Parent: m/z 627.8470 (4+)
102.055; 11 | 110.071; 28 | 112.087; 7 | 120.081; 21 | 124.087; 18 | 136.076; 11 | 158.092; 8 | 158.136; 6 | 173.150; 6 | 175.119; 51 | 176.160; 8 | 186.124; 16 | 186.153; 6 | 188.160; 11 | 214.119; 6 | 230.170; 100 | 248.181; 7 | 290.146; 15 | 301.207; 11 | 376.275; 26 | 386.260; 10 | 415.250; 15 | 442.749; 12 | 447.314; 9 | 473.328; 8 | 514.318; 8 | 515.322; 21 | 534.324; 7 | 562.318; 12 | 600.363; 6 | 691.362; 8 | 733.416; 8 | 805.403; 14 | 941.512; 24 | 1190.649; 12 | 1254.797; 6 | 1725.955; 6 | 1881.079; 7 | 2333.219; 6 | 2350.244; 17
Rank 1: (+229.16)-ANFENLAK(+229.16)EK(+229.16)EQEDR - 99%
Modified residues: a TMT 6/10/11-plex tag on the N-terminus, a TMT 6/10/11-plex tag on K8 and a TMT 6/10/11-plex tag on K10 | Formula: C100[13C]12H181N26[15N]3O35 | Calculated monoisotopic mass: 2507.3589 Da | Precursor error: +0.0 ppm | Intensity explained: 48% | Backbone bonds with an ion: 7 of 14 | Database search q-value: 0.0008 | Source protein: Src substrate cortactin (CTTN, Q14247) | Species: Homo sapiens | Measured neutral mass: 2507.359 Da
What each peak is:
ion	m/z
y1	175.12
y2	290.15
b1	301.21
b2	415.25
b3	562.32
b4	691.36
b5	805.40
y1-NH3	158.09
a3	534.32
immonium E	102.06
immonium R-NH3	112.09
immonium F	120.08
intact tag	230.17

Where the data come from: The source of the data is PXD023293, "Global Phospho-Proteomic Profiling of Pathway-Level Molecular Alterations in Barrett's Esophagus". Species of origin: Homo sapiens. Experimental condition: material: esophageal biopsy; multiplexed: Barrett's esophagus, paired adjacent normal and non-Barrett's control biopsies. Proteolytic enzyme: trypsin. The instrument was Q Exactive HF-X. Fragment peaks have been charge-reduced to 1+ wherever their charge could be determined.